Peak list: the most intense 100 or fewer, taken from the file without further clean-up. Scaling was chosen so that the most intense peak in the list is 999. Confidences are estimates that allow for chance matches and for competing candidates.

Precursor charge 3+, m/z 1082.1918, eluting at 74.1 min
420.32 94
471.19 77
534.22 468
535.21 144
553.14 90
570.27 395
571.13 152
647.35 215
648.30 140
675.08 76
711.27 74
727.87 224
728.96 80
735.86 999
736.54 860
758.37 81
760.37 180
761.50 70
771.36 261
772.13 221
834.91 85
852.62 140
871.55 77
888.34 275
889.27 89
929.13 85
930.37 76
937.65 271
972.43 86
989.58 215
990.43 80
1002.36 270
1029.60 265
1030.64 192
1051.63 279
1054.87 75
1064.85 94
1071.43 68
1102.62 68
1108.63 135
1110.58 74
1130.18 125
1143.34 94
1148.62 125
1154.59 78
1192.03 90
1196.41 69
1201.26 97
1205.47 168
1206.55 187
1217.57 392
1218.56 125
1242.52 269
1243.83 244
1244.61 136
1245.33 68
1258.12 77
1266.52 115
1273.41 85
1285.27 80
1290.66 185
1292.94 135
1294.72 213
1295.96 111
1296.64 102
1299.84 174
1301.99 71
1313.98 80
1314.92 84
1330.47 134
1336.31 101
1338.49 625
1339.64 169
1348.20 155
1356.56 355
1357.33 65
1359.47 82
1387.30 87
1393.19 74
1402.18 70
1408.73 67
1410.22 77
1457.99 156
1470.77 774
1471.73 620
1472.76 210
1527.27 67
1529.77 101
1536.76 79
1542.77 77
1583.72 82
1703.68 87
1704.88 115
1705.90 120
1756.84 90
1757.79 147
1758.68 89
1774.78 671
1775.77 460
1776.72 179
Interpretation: DLQNVSTGDVNVEM(+15.99)NAAPGVDLTQLLNNMR
Posterior probability: 0.99
Modified residues: oxidation on M14; Molecular formula: C133H222N40O50S2; Precursor mass error: +1.1 ppm; Matched intensity: 56%; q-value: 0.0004; Protein match: Keratin, type I cytoskeletal 10 (Krt10, P02535); Protein positions: 291-320; Taxon: Mus musculus; Residues the ladder does not order: D1-N4, G8-V10, M14-A16, P18-V20, T23-Q24, N28-R30
Annotation:
- y3, 420.32
- b4, 471.19
- y4, 534.22
- y4 isotope, 535.21
- b5, 570.27
- b5 isotope, 571.13
- y5, 647.35
- y13(2+), 735.86
- b7, 758.37
- y6, 760.37
- y6 isotope, 761.50
- y14(2+), 771.36
- b16(2+), 852.62
- y7 or b17(2+), 888.34
- y17(2+), 937.65
- y8-NH3, 972.43
- y8, 989.58
- y8 isotope, 990.43
- b10, 1029.60
- b10 isotope, 1030.64
- y19(2+), 1051.63
- y9, 1102.62
- y20(2+), 1108.63
- y10, 1217.57
- y10 isotope, 1218.56
- b12, 1242.52
- b25-H2O(2+), 1290.66
- y24(2+), 1294.72
- b25(2+), 1299.84
- y25(2+), 1338.49
- b26(2+), 1356.56
- y13, 1470.77
- y13 isotope, 1471.73
- b16, 1703.68
- b17, 1774.78
- b17 isotope, 1775.77

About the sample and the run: The origin of the sample is Mus musculus. Sample details: treatment: pulsed SILAC heavy lysine diet. Enzymatic digestion was performed using trypsin. Fragmentation: CID. Low-resolution MS/MS; allow 0.5 m/z on fragment masses.